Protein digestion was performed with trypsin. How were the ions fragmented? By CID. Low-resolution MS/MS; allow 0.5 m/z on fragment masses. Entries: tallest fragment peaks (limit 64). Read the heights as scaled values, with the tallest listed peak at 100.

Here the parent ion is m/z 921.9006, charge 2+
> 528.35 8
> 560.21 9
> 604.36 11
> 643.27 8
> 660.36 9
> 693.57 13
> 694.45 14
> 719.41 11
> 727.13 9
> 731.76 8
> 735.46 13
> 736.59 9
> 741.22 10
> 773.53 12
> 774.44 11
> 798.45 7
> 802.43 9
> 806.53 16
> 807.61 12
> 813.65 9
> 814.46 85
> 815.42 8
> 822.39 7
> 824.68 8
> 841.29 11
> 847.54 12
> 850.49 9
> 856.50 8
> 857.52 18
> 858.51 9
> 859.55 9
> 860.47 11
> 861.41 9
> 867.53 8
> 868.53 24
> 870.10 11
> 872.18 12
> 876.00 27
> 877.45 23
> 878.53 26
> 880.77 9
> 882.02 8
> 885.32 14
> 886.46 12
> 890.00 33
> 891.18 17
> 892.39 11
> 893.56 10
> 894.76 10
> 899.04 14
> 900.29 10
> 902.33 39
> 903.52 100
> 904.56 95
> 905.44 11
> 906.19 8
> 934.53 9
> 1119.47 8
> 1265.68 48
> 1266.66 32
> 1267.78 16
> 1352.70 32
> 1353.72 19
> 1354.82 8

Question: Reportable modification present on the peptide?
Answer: Yes. Modification(s): oxidation on M8.

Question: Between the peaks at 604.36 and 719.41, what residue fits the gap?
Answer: Between the peaks lies a gap of 115.05, matching aspartate (D), for which the residue mass is 115.03.

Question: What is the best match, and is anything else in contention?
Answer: SGSMQSPM(ox)SSQDTSQLR
Match probability: 99%
Could also be: nothing close

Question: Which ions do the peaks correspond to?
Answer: b6-H2O+ = 560.21; y5+ = 604.36; y6+ = 719.41; y14++ = 806.53; b8+ = 822.39; y7+ = 847.54; y16++ = 878.53; y8+ = 934.53; y11+ = 1265.68; y11+ 13C = 1266.66; y12+ = 1352.70; y12+ 13C = 1353.72

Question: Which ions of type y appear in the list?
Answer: y5, y6, y7, y8, y11, y12, y14 and y16.

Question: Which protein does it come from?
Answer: von Willebrand factor A domain-containing protein 5A (VWA5A, O00534), residues 289 to 305.

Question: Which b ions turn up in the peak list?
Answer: b8.

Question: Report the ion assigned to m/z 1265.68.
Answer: It is y11+ at m/z 1265.68: the last 11 residues (PMSSQDTSQLR), charge 1+.